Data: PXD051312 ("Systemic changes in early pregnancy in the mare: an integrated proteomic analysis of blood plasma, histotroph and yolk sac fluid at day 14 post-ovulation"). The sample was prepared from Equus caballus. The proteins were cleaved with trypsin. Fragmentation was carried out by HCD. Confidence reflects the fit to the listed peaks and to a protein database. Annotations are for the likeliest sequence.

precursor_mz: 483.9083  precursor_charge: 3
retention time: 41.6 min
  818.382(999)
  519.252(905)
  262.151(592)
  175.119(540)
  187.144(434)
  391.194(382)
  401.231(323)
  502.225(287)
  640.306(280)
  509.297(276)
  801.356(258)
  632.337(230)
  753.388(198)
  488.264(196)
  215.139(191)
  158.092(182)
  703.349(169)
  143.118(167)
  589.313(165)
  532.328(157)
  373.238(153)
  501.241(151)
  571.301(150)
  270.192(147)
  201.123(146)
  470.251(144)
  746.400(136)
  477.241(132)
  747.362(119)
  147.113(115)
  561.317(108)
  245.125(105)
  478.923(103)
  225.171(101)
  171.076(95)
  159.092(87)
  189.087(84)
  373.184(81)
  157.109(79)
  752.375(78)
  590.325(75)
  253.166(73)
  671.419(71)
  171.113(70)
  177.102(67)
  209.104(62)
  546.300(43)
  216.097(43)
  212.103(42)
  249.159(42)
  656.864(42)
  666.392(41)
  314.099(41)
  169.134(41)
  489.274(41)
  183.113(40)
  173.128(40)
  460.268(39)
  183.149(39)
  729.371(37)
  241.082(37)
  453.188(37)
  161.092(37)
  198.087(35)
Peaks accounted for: 175.119 is y1 +R; 262.151 is y2 +S; 391.194 is y3 +E; 519.252 is y4 +Q; 632.337 is y5 +L; 747.362 is y6 +D; 270.192 is b2 +RL; 401.231 is b3 +M; 201.123 is b3++; 488.264 is b4 +S; 589.313 is b5 +T; 703.349 is b6 +N; 818.382 is b7 +D; 157.109 is y1-H2O; 158.092 is y1-NH3; 245.125 is y2-NH3; 373.184 is y3-H2O; 501.241 is y4-H2O; 502.225 is y4-NH3; 253.166 is b2-NH3; 470.251 is b4-H2O; 571.301 is b5-H2O; 801.356 is b7-NH3; 373.238 is a3; 460.268 is a4; 561.317 is a5; 161.092 is int. ST-CO; 171.076 is int. ST-H2O; 189.087 is int. ST; 198.087 is int. TN-H2O; 216.097 is int. TN
Proposed peptide: RLMSTNDLQESR, probability 99%
Mods: none | Theoretical neutral mass: 1448.7042 Da | Precursor mass error: -0.8 ppm | Explained intensity: 68% | Backbone bonds with an ion: 10 of 11 | Source protein: Legumain (LGMN, F6QSX9) | Taxon: Equus caballus | Neutral mass: 1448.703 Da | Stretches of unproven order: R1-L2